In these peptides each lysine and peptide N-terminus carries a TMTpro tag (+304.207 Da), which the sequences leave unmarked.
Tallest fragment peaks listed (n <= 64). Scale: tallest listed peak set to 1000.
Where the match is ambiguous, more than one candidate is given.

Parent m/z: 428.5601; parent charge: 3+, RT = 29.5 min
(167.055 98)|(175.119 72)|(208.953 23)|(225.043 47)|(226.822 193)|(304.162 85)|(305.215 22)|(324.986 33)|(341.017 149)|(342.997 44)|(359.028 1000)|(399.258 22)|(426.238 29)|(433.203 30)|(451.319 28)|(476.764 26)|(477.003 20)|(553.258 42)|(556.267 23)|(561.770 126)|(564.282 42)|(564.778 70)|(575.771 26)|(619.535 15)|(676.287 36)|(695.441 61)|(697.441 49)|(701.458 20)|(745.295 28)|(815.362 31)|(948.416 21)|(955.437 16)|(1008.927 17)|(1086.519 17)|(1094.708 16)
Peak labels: 304.16 is y2, 175.12 is y1, 676.29 is y5, 815.36 is y6-17, 433.20 is y3, 426.24 is b4(2+), 305.22 is cleaved tag
Peptide: FRNEEER
Match probability: 90%
Formula: C48[13C]7H87N15[15N]2O18 | Calculated mass: 1282.6591 Da | Matched intensity: 12% | Cleavages seen: 4 of 6 | Measured neutral mass: 1282.658 Da | Order not fixed by the main ion series: F1-R2, N3-E4

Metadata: Organism: Bdellovibrio bacteriovorus HD100. Conditions of this sample: strain: HD100 and K-12 MG1655; material: cell pellet; genotype: wild type; medium: Ca/HEPES buffer. Peptides were generated by digestion with trypsin. Measured on Orbitrap Fusion Lumos.